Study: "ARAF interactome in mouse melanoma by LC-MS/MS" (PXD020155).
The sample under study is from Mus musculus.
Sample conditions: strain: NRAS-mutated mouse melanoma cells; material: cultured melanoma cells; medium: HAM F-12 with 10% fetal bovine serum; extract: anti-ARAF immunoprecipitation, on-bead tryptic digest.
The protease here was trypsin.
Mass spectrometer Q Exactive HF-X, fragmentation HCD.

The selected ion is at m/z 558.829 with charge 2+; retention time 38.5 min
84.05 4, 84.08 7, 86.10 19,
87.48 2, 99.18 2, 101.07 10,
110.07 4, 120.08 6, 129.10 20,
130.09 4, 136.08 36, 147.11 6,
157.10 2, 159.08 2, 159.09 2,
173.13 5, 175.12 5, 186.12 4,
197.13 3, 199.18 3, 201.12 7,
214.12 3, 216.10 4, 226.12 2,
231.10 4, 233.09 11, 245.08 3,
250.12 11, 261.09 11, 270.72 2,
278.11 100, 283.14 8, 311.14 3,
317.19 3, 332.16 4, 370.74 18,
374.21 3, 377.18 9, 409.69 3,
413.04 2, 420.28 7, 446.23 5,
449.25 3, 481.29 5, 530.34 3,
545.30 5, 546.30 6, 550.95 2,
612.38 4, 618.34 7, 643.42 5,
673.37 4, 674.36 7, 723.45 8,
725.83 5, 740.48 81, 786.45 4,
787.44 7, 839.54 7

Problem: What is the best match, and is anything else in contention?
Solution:
1) YNVPLNRLK (confidence 99%)

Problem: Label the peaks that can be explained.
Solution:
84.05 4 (n/a), 84.08 7 (K-NH3 immonium), 86.10 19 (L/I immonium),
87.48 2 (n/a), 99.18 2 (n/a), 101.07 10 (n/a),
110.07 4 (n/a), 120.08 6 (n/a), 129.10 20 (y1-H2O),
130.09 4 (y1-NH3), 136.08 36 (Y immonium), 147.11 6 (y1),
157.10 2 (n/a), 159.08 2 (n/a), 159.09 2 (n/a),
173.13 5 (n/a), 175.12 5 (n/a), 186.12 4 (int. NV-CO),
197.13 3 (int. VP), 199.18 3 (n/a), 201.12 7 (n/a),
214.12 3 (int. NV), 216.10 4 (n/a), 226.12 2 (n/a),
231.10 4 (n/a), 233.09 11 (n/a), 245.08 3 (n/a),
250.12 11 (a2), 261.09 11 (b2-NH3), 270.72 2 (n/a),
278.11 100 (b2), 283.14 8 (n/a), 311.14 3 (n/a),
317.19 3 (n/a), 332.16 4 (n/a), 370.74 18 (y6++),
374.21 3 (n/a), 377.18 9 (b3), 409.69 3 (n/a),
413.04 2 (n/a), 420.28 7 (y7++), 446.23 5 (n/a),
449.25 3 (n/a), 481.29 5 (int. PLNR), 530.34 3 (y4),
545.30 5 (n/a), 546.30 6 (n/a), 550.95 2 (n/a),
612.38 4 (n/a), 618.34 7 (n/a), 643.42 5 (n/a),
673.37 4 (n/a), 674.36 7 (n/a), 723.45 8 (y6-NH3),
725.83 5 (n/a), 740.48 81 (y6), 786.45 4 (n/a),
787.44 7 (n/a), 839.54 7 (y7)
Probably co-isolated: LSQLQVEAAR/2 at m/z 557.81, with 175.12 is y1, 201.12 is b2, 317.19 is y3, 446.23 is y4, 545.30 is y5, 673.37 is y6, 786.45 is y7